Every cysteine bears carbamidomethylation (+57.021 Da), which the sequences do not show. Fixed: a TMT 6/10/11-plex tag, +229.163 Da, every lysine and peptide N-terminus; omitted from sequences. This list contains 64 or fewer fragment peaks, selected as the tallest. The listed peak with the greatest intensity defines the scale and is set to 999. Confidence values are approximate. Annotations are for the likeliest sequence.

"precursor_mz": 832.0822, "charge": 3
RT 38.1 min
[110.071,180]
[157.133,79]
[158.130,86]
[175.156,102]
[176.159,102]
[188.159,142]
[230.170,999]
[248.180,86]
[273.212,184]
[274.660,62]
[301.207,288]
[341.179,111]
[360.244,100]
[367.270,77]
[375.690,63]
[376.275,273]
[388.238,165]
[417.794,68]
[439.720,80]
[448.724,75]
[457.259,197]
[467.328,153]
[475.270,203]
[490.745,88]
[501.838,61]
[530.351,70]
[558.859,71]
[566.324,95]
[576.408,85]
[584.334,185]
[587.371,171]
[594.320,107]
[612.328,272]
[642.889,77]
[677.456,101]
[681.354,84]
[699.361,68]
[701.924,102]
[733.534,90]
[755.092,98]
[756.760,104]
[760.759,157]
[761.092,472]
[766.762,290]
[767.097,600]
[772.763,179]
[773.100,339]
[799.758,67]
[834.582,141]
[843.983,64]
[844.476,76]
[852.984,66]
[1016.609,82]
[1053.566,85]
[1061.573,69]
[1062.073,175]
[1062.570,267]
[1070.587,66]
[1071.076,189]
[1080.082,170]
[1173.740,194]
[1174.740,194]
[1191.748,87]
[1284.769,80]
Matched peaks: y(1) = 376.275, y(2) = 733.534, y(2)^2 = 367.270, y(3) = 834.582, y(3)^2 = 417.794, y(4)^2 = 467.328, b(1) = 301.207, b(2) = 388.238, b(3) = 475.270, b(4) = 612.328, b(5) = 699.361, y(5)-H3PO4^2 = 501.838, y(6)-H3PO4^2 = 530.351, y(7)-H3PO4^2 = 558.859, y(8)-H3PO4 = 1173.740, y(8)-H3PO4^2 = 587.371, y(10)-H3PO4^2 = 701.924, b(3)-H2O = 457.259, b(4)-H2O = 594.320, b(5)-H2O = 681.354, b(5)-H2O^2 = 341.179, b(7)-H3PO4^2 = 448.724, a(1) = 273.212, a(2) = 360.244, a(4) = 584.334, imm H = 110.071, intact tag = 230.170, y(8)-H3PO4 isotope = 1174.740
Putative peptide: ASSHSS(ph)QTQGGGS(ph)VTKK
Confidence in the match: likely
Other contenders: ASSHS(ph)SQTQGGGS(ph)VTKK - long shot
The fragments leave the site open.
From protein: Prelamin-A/C (LMNA, P02545) | Residues: 402-418 | Species: Homo sapiens | Neutral mass: 2493.225 Da

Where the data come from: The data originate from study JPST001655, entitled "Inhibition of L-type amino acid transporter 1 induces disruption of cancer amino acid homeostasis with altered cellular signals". organism=Homo sapiens. The enzyme used for digestion was trypsin. The instrument in this experiment was Q Exactive.